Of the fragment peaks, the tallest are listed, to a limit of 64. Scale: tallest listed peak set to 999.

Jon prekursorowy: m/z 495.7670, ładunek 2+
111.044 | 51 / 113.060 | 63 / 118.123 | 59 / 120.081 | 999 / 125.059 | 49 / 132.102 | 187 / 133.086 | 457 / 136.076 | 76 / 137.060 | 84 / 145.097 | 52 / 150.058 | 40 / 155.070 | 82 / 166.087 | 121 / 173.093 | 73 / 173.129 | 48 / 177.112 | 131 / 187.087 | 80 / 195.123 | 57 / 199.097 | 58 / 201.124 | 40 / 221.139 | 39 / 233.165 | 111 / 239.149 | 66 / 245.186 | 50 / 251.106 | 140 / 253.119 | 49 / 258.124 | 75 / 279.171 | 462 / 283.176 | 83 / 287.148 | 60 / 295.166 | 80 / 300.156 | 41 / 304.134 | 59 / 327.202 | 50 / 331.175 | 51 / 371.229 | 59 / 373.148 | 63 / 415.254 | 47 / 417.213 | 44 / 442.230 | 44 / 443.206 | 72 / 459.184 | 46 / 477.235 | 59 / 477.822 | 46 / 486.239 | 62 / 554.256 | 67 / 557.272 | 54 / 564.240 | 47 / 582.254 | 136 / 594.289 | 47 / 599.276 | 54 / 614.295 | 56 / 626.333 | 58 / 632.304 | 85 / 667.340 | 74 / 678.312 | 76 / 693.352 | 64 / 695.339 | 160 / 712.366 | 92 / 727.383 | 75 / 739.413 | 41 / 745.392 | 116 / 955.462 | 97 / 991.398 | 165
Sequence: AENNGLLFL
Match confidence: 70%
Measured neutral mass: 989.519 Da
Labelled peaks:
Imm-F 120.081
y_1 132.102
a_2 173.093
y_2 279.171
b_6-NH3 582.254
b_6 599.276
b_7-NH3 695.339
b_7 712.366

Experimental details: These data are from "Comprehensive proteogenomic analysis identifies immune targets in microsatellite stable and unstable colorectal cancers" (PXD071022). The sample comes from Homo sapiens. These peptides were analyzed without prior protease digestion. Measurements were performed with Orbitrap Ascend as the instrument.